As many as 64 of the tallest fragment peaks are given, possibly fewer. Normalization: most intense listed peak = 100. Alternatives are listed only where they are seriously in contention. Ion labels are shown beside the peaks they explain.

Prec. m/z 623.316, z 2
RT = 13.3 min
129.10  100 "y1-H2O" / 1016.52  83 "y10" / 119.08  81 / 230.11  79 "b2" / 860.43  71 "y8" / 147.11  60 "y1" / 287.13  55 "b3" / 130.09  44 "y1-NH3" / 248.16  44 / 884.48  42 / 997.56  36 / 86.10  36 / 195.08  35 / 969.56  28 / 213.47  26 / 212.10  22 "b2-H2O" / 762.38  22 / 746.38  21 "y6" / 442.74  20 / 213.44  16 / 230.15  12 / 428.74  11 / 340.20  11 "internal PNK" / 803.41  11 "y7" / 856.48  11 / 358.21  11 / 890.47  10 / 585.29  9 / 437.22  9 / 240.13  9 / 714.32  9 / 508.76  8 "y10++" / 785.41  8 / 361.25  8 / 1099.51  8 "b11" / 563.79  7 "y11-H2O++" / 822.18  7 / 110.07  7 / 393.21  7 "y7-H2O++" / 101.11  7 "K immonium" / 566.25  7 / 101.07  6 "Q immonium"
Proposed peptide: TQGVGGPNKMEK
Est. probability: 0.99
Modified residues: none; Matched intensity: 54%; Backbone bonds with an ion: 6 of 11; Protein match: T-complex protein 1 subunit delta (DPMN_101754, A0A9D4LKH8); Protein positions: 329-340; Organism: Dreissena polymorpha; Order not fixed by the main ion series: T1-Q2, P7-E11

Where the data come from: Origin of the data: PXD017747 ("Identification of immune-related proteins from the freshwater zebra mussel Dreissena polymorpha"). The specimen is from Dreissena polymorpha. The study looks for immune proteins of the zebra mussel Dreissena polymorpha by exposing pooled hemolymph ex vivo for 4 h to the protozoan Cryptosporidium parvum or to RNA poly I:C (a virus mimic), against unexposed controls. Hemocytes and plasma were analysed separately by label-free shotgun proteomics, with five replicates per condition and compartment. The peptides come from proteins digested with trypsin. The measurements were made on Q Exactive HF.